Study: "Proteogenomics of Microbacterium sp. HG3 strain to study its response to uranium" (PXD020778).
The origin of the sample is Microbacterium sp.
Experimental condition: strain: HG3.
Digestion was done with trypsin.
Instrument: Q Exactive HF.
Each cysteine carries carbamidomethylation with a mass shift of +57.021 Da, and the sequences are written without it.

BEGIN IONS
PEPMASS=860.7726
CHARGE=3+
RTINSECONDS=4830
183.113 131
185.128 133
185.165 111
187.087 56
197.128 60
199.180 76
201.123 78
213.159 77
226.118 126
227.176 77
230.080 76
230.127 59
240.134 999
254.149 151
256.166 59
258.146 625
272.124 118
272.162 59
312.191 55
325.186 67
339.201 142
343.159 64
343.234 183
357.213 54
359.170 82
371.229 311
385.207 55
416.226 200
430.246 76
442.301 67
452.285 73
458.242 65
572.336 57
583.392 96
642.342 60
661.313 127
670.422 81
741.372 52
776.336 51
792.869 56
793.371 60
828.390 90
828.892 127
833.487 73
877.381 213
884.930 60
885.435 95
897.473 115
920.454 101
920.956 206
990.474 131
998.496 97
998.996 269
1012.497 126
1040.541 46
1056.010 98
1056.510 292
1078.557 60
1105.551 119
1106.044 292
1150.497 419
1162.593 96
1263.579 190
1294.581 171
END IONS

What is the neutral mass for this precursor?
Neutral mass = 3 × (m/z − 1.00728) = 2579.296 Da.

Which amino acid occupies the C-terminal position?
R (arginine).

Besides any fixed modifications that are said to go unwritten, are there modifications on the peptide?
Negative.

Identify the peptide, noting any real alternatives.
#1 GSIIVDGVAIASSVPSDDRYQFQR, probability 99%

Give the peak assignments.
mz,ion
741.372,y5
897.473,y6
1012.497,y7
792.869,y13²⁺
828.390,y14²⁺
884.930,y15²⁺
920.454,y16²⁺
998.496,y18²⁺
1056.010,y19²⁺
1105.551,y20²⁺
258.146,b3
371.229,b4
642.342,b7
1294.581,y10-NH3
240.134,b3-H2O
452.285,b5-H2O
343.234,a4
256.166,int. AIA
272.124,int. VDG
343.159,int. DGVA
385.207,int. IVDG
793.371,y13²⁺ M+1
828.892,y14²⁺ M+1
885.435,y15²⁺ M+1
920.956,y16²⁺ M+1
1106.044,y20²⁺ M+1
Probably co-isolated: VTAWLCITDNMPSGR, charge 2, m/z 860.91; its peaks: b2 201.123, b3 272.162, y4 416.226, b4 458.242, y6 661.313, y7 776.336, y8 877.381, y10 1150.497, y11 1263.579